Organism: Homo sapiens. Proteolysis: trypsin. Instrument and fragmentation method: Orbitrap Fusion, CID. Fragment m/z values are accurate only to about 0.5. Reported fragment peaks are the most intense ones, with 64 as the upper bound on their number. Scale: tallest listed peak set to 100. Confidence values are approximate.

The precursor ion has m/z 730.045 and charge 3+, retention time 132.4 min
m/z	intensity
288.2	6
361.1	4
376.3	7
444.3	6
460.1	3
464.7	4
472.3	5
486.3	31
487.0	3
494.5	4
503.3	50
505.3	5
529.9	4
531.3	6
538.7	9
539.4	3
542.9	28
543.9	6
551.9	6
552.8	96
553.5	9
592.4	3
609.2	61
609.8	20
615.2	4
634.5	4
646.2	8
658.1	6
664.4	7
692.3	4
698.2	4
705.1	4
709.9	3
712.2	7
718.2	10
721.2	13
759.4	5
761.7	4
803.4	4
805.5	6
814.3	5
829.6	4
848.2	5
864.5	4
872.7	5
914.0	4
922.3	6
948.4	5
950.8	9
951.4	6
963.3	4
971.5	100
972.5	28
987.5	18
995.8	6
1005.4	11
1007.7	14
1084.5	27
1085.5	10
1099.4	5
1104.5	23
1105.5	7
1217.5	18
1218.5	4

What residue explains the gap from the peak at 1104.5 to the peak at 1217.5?
The two peaks differ by 113.0; this matches leucine or isoleucine (L/I), residue mass 113.1.

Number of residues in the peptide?
18 amino acid residues.

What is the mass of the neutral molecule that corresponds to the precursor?
2187.113 Da, found by subtracting 1.00728 from the m/z and multiplying the difference by 3.

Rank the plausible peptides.
1) [+229.1629]-C[+57.0215]TAEEQGVLPDDLSGVIR [almost certain, 99%]

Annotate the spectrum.
971.5 y9 | 552.8 b8^2+ | 609.2 b9^2+ | 503.3 b7^2+ | 486.3 y9^2+ | 972.5 y9 M+1 | 542.9 y10^2+ | 1084.5 y10 | 1104.5 b8 | 1217.5 b9 | 1007.7 b17^2+ | 1005.4 b7 | 1085.5 y10 M+1 | 950.8 b16^2+ | 1105.5 b8 M+1 | 288.2 y2 | 444.3 y4 | 531.3 y5 | 948.4 b6 | 759.4 y7 | 1218.5 b9 M+1 | 592.4 y11^2+